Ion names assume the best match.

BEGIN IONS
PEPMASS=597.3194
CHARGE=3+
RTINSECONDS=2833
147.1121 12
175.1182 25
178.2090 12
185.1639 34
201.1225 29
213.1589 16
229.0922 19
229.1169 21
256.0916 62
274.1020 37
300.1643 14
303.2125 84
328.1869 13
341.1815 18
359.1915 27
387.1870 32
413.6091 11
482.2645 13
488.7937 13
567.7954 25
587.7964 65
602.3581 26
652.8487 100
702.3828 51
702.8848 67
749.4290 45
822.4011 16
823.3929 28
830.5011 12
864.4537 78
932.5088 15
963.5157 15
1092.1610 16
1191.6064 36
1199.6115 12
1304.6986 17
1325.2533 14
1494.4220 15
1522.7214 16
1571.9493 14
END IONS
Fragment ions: 175.1182 y1 | 303.2125 y2 | 602.3581 y5 | 749.4290 y6 | 864.4537 y7 | 963.5157 y8 | 482.2645 y8++ | 567.7954 y10++ | 1191.6064 y11 | 1304.6986 y12 | 652.8487 y12++ | 702.3828 y13++ | 274.1020 b3 | 387.1870 b4 | 587.7964 y11-NH3++ | 256.0916 b3-H2O | 359.1915 a4 | 185.1639 internal IV-CO | 201.1225 internal DI-CO | 213.1589 internal IV | 229.0922 internal GGN | 229.1169 internal DI | 328.1869 internal DIV | 702.8848 y13++ M+1
Sequences that fit:
1. GTDIVLGGNVDFLADKR	99%
Chemical formula: C78H128N22O26
Calculated monoisotopic mass: 1788.9370 Da
Mass error: -0.4 ppm
Backbone bonds with an ion: 11 of 16
Protein's organism: Mycolicibacterium smegmatis
Neutral mass: 1788.936 Da
Stretches of unproven order: G1-D3, G8-N9, L13-D15

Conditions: The specimen is from Mycolicibacterium smegmatis. Recorded for this sample: material: cells; genotype: CarD-FLAG; treatment: anhydrotetracycline induction; dose: 1 ng/mL anhydrotetracycline; time: stationary phase (24 h); medium: Middlebrook 7H9 with 0.2% glycerol and 0.05% Tween 80; extract: anti-FLAG immunoprecipitation eluate. Proteins were proteolysed with trypsin. Instrument = Orbitrap Fusion Lumos; fragmentation = HCD.